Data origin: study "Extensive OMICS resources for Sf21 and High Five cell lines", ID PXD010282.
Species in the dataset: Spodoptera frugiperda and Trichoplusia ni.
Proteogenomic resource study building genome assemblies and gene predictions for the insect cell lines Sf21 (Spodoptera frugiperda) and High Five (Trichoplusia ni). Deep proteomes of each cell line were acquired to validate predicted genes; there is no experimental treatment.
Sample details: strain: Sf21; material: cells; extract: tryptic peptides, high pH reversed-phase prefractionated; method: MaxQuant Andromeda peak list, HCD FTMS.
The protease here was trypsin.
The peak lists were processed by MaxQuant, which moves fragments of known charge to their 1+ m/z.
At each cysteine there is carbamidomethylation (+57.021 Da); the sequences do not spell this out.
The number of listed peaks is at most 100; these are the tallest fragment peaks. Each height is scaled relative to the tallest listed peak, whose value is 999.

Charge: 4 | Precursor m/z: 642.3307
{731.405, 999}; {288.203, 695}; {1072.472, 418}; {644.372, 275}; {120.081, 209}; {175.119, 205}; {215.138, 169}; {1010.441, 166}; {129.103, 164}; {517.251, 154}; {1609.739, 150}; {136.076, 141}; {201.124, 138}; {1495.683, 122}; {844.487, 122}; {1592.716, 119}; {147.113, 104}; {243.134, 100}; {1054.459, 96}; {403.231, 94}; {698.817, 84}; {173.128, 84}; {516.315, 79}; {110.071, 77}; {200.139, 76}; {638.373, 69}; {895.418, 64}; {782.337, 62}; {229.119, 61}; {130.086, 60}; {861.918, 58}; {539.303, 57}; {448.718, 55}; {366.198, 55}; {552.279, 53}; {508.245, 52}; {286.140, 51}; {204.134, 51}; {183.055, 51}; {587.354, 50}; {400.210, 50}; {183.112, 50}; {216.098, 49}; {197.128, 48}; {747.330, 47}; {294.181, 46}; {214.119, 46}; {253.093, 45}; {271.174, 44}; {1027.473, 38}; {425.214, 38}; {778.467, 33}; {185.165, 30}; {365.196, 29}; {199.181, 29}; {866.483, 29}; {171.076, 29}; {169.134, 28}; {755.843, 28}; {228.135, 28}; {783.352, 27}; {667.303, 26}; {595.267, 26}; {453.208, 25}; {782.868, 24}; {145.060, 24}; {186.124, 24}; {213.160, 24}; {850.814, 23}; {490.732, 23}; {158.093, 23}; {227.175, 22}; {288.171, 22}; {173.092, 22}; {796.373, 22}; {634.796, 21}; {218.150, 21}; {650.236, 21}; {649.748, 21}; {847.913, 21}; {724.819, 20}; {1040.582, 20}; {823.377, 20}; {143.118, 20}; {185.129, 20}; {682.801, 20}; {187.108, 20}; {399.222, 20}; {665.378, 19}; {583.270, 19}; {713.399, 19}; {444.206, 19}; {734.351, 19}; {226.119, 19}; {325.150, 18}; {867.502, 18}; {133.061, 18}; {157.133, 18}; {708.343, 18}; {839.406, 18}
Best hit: VTDHVN[Deamidated]DLDKEEVNIISGALDLR
Confidence in the match: 0.99
Runners-up: none in contention
Modifications: deamidation on N6
Chemical formula: C109H180N30O41
Theoretical neutral mass: 2565.2922 Da
Cleavages seen: 18 of 22
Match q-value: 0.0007
Order not fixed by the main ion series: V1-T2, D3-H4, K10-E12
Assignments: immonium H 110.071; internal SG 145.060; internal AL-CO 157.133; y1-NH3 158.093; a2 173.128; y1 175.119; b2-H2O 183.112; internal AL 185.129; internal VN-CO 186.124; internal II-CO 199.181; internal NI-CO 200.139; b2 201.124; internal VN 214.119; internal SGA 216.098; internal II 227.175; internal NI 228.135; internal DL 229.119; internal DH 253.093; y2-NH3 271.174; y2 288.203; y5++ 294.181; b6-H2O++ 325.150; y3 403.231; a4 425.214; b4 453.208; y4 516.315; b5 552.279; y5 587.354; y6 644.372; b6 667.303; b12++ 698.817; y7-H2O 713.399; y7 731.405; b7 782.337; b14-H2O++ 796.373; y8 844.487; b15++ 861.918; b8 895.418; b9 1010.441; b13 1495.683; b14-NH3 1592.716; b14 1609.739